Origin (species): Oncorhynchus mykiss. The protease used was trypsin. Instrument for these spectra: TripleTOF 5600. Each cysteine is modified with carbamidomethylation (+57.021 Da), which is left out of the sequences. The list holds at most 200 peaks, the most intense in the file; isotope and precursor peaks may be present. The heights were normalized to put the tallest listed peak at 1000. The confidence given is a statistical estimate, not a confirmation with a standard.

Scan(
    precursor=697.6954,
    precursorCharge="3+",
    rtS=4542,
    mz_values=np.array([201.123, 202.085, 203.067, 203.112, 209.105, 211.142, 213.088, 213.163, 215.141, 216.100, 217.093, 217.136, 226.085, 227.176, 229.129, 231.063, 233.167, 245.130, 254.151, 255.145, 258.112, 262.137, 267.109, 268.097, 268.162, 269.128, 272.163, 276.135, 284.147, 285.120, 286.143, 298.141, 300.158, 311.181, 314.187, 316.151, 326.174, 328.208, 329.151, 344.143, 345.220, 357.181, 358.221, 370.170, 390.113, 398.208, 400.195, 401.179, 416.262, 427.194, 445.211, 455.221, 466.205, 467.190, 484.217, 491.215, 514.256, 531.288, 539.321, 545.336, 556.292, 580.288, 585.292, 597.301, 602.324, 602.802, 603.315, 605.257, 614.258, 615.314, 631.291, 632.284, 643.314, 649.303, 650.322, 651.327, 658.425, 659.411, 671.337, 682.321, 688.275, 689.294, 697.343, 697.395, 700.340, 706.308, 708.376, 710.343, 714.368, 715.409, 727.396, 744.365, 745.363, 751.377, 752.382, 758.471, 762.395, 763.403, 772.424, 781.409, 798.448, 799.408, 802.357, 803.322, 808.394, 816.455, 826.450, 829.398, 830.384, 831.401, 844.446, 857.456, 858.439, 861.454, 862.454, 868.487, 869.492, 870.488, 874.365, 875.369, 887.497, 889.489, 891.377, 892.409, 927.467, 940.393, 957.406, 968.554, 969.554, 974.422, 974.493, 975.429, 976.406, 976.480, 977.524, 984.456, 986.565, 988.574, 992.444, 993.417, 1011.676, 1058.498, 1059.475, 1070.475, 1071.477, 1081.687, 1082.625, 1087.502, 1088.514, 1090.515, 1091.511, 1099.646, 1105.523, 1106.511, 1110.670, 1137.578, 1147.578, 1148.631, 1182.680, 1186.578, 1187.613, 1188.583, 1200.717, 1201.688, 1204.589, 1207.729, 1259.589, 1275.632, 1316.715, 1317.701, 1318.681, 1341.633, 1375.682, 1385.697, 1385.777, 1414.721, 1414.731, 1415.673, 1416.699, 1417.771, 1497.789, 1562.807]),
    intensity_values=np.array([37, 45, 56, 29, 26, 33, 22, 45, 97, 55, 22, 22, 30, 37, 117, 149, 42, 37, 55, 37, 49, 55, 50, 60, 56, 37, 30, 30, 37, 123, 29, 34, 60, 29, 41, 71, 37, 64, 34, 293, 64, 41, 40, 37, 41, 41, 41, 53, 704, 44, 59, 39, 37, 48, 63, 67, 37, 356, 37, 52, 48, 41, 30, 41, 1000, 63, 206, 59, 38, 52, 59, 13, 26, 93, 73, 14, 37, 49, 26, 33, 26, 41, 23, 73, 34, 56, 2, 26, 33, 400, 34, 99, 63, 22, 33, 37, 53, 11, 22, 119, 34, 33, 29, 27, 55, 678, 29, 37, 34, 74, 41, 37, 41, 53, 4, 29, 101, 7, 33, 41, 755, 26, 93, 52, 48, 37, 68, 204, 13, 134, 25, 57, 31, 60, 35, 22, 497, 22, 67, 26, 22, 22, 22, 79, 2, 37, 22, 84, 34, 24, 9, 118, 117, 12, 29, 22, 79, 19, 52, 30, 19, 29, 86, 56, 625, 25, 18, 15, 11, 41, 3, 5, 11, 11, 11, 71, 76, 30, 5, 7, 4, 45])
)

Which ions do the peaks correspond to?
y6 602.324, y9 887.497, y4 416.262, y8 816.455, b11 1204.589, y10 986.565, y7 715.409, y5 531.288, b3 344.143, y10-H2O 968.554, b2 231.063, b9-H2O 974.422, y11 1099.646, b10 1105.523, y2-NH3 229.129, y9-H2O 869.492, int. TI 215.141, b8 891.377, y12 1200.717, b10-H2O 1087.502, a3 316.151, b4 491.215, b9 992.444, y3 345.220, int. LAD 300.158, b5 605.257, b9-H2O 13C 975.429, a2 203.067, b6 706.308, int. VAT-H2O 254.151, int. NT 216.100, int. NTNA 401.179, y12-H2O 1182.680, y5-NH3 514.256, b10-H2O 13C 1088.514, y8-H2O 798.448, b8-NH3 874.365, b11-H2O 1186.578, int. VAT 272.163, y6-NH3 585.292, b7-NH3 803.322, y11-NH3 1082.625, b12 1275.632, y10-H2O 13C 969.554, y14 1385.777, y9-H2O 13C 870.488

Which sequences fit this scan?
#1 DDLFNTNATIVATLADAVAR [99%]

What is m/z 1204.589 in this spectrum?
The signal at m/z 1204.589 corresponds to b11, namely the first 11 residues (DDLFNTNATIV), charge 1+.

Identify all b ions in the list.
b2, b3, b4, b5, b6, b8, b9, b10, b11 and b12.